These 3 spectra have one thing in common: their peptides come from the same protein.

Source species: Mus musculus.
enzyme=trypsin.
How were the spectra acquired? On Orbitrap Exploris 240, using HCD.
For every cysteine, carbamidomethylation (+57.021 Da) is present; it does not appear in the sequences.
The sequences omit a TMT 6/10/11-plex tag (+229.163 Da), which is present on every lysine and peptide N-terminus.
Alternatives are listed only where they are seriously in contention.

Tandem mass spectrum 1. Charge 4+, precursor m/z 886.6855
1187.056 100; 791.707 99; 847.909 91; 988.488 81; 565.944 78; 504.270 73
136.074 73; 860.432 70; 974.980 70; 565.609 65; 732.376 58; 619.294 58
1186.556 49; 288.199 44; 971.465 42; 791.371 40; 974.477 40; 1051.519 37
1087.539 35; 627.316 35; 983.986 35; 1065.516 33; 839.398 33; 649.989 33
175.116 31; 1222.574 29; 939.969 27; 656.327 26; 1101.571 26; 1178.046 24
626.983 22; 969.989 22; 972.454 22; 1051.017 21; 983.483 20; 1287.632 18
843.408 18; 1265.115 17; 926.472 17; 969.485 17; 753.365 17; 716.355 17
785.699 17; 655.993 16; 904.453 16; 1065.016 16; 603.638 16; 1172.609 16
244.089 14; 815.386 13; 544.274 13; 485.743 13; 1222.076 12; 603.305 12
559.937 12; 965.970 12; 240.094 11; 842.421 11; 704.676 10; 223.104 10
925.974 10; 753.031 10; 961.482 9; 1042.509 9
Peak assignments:
175.12 y1+ +R
288.20 y2+ +L
504.27 y4+ +SE
619.29 y5+ +D
732.38 y6+ +L
860.43 y7+ +Q
988.49 y8+ +Q
1101.57 y9+ +I
1172.61 y10+ +A
1287.63 y11+ +D
1087.54 b7+
544.27 b7++
847.91 b12++
565.61 b12+++
904.45 b13++ +I
603.31 b13+++
939.97 b14++ +A
626.98 b14+++
983.48 b15++ +S
655.99 b15+++
1065.02 b16++ +Y
753.03 b17+++ +Q
1186.56 b18++ +D
791.37 b18+++
1222.08 b19++ +A
842.42 y7-H2O+
843.41 y7-NH3+
971.47 y8-NH3+
485.74 y8-H2O++
839.40 b12-NH3++
974.48 b15-H2O++
974.98 b15-NH3++
1178.05 b18-NH3++
244.09 int QD
136.07 immonium Y
565.94 b12+++ 13C
603.64 b13+++ 13C
627.32 b14+++ 13C
656.33 b15+++ 13C
753.37 b17+++ 13C
791.71 b18+++ 13C
983.99 b15++ 13C
1065.52 b16++ 13C
1187.06 b18++ 13C
1222.57 b19++ 13C
Top hit: QRSELEDRHQADIASYQDAIQQLDSELR (prob. 0.98)

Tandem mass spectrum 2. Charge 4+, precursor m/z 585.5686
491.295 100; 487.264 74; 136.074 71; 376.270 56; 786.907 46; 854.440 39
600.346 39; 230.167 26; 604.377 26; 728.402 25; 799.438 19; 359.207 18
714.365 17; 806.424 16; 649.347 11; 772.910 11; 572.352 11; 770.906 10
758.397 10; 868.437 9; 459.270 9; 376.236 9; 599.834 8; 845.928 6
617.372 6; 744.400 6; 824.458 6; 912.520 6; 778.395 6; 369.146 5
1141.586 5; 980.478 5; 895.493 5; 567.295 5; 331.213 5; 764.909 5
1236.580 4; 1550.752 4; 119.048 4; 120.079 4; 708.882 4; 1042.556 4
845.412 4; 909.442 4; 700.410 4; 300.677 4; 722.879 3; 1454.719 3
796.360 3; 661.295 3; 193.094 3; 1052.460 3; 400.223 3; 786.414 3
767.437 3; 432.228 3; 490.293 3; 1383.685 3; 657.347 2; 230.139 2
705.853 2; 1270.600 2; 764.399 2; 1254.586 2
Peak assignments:
376.27 y1+ +K
491.30 y2+ +D
604.38 y3+ +I
767.44 y4+ +Y
824.46 y5+ +G
895.49 y6+ +A
1042.56 y7+ +F
599.83 y8++ +R
400.22 y8+++
657.35 y9++ +D
714.37 y10++ +N
770.91 y11++ +L
806.42 y12++ +A
359.21 b1+ +E
487.26 b2+ +Q
600.35 b3+ +L
728.40 b4+ +Q
799.44 b5+ +A
912.52 b6+ +L
1141.59 b8+ +ND
649.35 b9++ +R
722.88 b10++ +F
758.40 b11++ +A
786.91 b12++ +G
868.44 b13++ +Y
705.85 y10-NH3++
778.40 b12-NH3++
331.21 a1+
459.27 a2+
572.35 a3+
700.41 a4+
432.23 int RFAG
120.08 immonium F
136.07 immonium Y
230.17 whole tag
Top hit: EQLQALNDRFAGYIDK (prob. 0.99)

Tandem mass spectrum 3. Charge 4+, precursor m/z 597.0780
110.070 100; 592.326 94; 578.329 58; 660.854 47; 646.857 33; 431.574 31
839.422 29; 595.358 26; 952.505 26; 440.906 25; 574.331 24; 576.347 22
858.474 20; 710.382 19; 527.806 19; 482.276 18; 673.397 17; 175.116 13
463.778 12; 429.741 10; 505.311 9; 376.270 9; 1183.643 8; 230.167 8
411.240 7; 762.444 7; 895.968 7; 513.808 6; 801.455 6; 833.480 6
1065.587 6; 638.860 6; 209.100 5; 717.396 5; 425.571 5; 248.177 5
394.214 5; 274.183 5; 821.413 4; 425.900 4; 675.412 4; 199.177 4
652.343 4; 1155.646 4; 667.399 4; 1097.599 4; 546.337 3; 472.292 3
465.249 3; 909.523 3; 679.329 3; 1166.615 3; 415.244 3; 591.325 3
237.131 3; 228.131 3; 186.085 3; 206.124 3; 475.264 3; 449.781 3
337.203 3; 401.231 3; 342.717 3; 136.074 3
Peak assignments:
175.12 y1+ +R
274.18 y2+ +V
411.24 y3+ +H
206.12 y3++
482.28 y4+ +A
595.36 y5+ +I
710.38 y6+ +D
839.42 y7+ +E
952.51 y8+ +L
1065.59 y9+ +L
415.24 b2+ +GQ
342.72 b4++ +LR
463.78 b6++ +LE
527.81 b7++ +Q
1183.64 b8+ +E
592.33 b8++
660.85 b9++ +H
440.91 b9+++
717.40 b10++ +L
895.97 b13++ +LED
394.21 y3-NH3+
465.25 y4-NH3+
578.33 y5-NH3+
821.41 y7-H2O+
667.40 b4-NH3+
909.52 b6-NH3+
1166.62 b8-NH3+
652.34 b9-NH3++
1155.65 a8+
209.10 int AH
237.13 int HV
110.07 immonium H
230.17 whole tag
Top hit: GQLRLEQEHLLEDIAHVR (prob. 0.99)

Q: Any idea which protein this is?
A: Neurofilament heavy polypeptide (Nefh, P19246).

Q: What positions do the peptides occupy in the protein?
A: EQLQALNDRFAGYIDK (97-112), GQLRLEQEHLLEDIAHVR (163-180), QRSELEDRHQADIASYQDAIQQLDSELR (343-370).

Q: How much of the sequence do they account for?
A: 6% (62 of 1090 residues).